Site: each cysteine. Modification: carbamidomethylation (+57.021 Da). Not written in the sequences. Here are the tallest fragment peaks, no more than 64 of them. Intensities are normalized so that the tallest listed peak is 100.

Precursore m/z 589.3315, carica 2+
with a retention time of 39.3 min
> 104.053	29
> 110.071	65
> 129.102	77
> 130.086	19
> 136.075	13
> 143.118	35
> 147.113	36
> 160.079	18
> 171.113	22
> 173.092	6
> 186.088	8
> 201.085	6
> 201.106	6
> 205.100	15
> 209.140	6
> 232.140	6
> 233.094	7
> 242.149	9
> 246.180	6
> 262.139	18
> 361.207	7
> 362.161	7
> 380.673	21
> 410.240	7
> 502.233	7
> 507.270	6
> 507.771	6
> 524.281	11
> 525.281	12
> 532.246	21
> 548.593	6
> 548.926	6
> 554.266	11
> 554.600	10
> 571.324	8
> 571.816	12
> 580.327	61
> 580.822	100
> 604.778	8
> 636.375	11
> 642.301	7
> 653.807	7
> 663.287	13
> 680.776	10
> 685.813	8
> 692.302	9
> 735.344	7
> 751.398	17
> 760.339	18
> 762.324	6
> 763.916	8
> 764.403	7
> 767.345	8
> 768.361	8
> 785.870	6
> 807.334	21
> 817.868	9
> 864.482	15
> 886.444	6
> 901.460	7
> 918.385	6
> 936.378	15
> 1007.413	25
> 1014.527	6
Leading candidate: QGKIDFKVDK - 99%
PTMs: none; Molecular formula: C53H88N14O16; Theoretical neutral mass: 1176.6503 Da; Error: -1.5 ppm; Matched intensity: 41%; Bonds covered: 7 of 9; Measured neutral mass: 1176.648 Da; Stretches of unproven order: Q1-G2, F6-K7
Annotation:
- precursor-NH3++, 580.822
- y1-H2O, 129.102
- precursor-H2O++, 580.327
- y1, 147.113
- y1-NH3, 130.086
- y2, 262.139
- y6, 751.398
- y7, 864.482
- b5-H2O, 524.281
- y5, 636.375
- b2, 186.088
- b4-NH3, 410.240
- y3, 361.207
- b9-NH3++, 507.771
- b9-H2O++, 507.270
- b9-NH3, 1014.527
Looks chimeric with: GLAEDATDEEK [z=2] - b2 171.113, b3 242.149, y7 807.334, y8 936.378, y9 1007.413

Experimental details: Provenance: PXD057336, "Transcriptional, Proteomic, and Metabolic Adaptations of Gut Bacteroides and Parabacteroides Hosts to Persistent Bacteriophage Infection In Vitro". Protein digestion was performed with trypsin. For these measurements the instrument was Orbitrap Exploris 480 and fragmentation was done by HCD.